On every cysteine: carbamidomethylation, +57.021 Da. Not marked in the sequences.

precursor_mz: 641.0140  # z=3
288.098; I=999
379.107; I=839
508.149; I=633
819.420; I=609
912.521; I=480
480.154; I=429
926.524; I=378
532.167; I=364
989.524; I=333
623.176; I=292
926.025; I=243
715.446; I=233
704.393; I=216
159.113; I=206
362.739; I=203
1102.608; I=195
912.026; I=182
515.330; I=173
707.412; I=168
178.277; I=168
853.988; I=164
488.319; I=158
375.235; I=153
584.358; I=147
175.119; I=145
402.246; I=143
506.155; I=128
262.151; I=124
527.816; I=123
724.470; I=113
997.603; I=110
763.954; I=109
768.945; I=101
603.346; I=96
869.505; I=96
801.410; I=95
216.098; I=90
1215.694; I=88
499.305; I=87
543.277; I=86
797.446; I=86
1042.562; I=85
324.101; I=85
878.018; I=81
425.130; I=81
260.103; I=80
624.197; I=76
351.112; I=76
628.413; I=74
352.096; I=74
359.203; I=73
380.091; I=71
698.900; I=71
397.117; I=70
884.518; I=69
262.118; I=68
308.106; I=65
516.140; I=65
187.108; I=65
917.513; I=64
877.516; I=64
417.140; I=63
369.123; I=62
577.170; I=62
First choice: SVENIYLLK[Acetyl]DTDILSR (confidence 0.90)
Calculated monoisotopic mass: 1920.0204 Da; Precursor error: -0.1 ppm; Cleavages seen: 12 of 15; Protein match: DDK kinase regulatory subunit DBF4 (DBF4, P32325); Protein positions: 178-193; Observed mass: 1920.020 Da; Residues the ladder does not order: S1-V2, E3-I5
Identified fragments:
ion	m/z
a2	159.113
y1	175.119
b2	187.108
y2	262.151
y3	375.235
y4	488.319
b5	543.277
y5	603.346
y6	704.393
b7-H2O	801.410
b7	819.420
y8	989.524
b9	1102.608
y10	1215.694

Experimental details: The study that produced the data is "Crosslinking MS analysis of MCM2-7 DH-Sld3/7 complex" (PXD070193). The specimen is from Saccharomyces cerevisiae. Sample details: run type: fraction series; material: purified MCM2-7 double hexamer-Sld3/Sld7 protein complex; treatment: BS3 crosslinking; dose: 5 mM BS3; extract: tryptic peptides, size exclusion enriched crosslinked peptides; fraction: SEC fraction 9. The proteins underwent trypsin digestion. The instrument used was Orbitrap Fusion Lumos.